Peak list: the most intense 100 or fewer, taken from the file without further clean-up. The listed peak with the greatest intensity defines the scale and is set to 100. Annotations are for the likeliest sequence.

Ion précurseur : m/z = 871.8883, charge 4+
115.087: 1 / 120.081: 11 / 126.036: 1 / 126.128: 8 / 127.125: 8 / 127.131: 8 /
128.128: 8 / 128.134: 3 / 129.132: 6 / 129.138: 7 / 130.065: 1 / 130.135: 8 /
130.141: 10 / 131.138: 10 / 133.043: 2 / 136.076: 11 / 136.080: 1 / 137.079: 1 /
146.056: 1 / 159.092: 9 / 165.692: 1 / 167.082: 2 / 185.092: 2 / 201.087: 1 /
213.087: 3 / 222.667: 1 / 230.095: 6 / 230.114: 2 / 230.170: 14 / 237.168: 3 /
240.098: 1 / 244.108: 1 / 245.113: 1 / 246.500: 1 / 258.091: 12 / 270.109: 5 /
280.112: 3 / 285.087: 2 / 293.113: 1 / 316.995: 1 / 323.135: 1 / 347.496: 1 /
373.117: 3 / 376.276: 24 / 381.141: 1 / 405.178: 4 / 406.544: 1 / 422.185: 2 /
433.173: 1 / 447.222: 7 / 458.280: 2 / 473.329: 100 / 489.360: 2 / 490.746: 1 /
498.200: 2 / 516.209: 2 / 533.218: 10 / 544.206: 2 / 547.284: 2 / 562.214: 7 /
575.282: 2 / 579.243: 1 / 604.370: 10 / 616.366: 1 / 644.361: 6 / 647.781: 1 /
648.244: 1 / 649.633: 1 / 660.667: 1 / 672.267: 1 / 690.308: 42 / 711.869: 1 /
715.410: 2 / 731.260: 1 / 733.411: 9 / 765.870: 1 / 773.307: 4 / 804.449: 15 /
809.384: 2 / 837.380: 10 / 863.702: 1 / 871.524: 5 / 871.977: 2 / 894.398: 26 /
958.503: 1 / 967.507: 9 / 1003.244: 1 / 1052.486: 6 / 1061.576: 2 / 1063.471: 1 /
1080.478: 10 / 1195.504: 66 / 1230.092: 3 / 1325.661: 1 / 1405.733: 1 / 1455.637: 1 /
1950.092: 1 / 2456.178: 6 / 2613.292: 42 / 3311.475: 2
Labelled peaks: y1 376.276, y2 473.329, y2²⁺ 237.168, y3 604.370, y4 733.411, y5 804.449, y6 967.507, y9 1325.661, y22²⁺ 1455.637, b2 447.222, b3 575.282, b4 690.308, b5 837.380, b6 894.398, b7 1080.478, b8 1195.504, a3 547.284, a5 809.384, a7 1052.486, internal-DP-CO 185.092, internal-AE 201.087, internal-DP 213.087, internal-PC[+57.0215]-CO 230.095, internal-QT 230.114, internal-GW 244.108, internal-PC[+57.0215] 258.091, internal-PDG 270.109, internal-YE 293.113, internal-DPC[+57.0215] 373.117, internal-PDGY 433.173, internal-PC[+57.0215]FQ 533.218, internal-PDGYE 562.214, F immonium 120.081, C(cam) immonium 133.043, Y immonium 136.076, W immonium 159.092, intact tag 230.170, reporter 126.128, reporter 127.125, reporter 127.131, reporter 128.128, reporter 128.134, reporter 129.132, reporter 129.138, reporter 130.135, reporter 130.141, reporter 131.138, Y immonium M+1 137.079
Candidates:
- [+229.1629]-GC[+57.0215]QDFGWDPC[+57.0215]FQPDGYEQTYAEMPK[+229.1629] - 99%
Elemental formula: C149[13C]8H220N34[15N]2O48S3 | Error: -0.3 ppm | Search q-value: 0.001 | Source protein: Inosine triphosphate pyrophosphatase (ITPA, Q9BY32) | Location: 145-169 | Protein's organism: Homo sapiens

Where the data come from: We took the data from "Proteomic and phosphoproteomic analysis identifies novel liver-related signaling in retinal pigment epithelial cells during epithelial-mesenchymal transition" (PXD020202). This sample is of Homo sapiens origin. Conditions of this sample: strain: hiPSC-derived retinal pigment epithelium (from IMR-90 fibroblast iPSCs); material: cells. Digestion: trypsin. Instrument for these spectra: Q Exactive. Note that fragments of known charge are reported as if singly charged.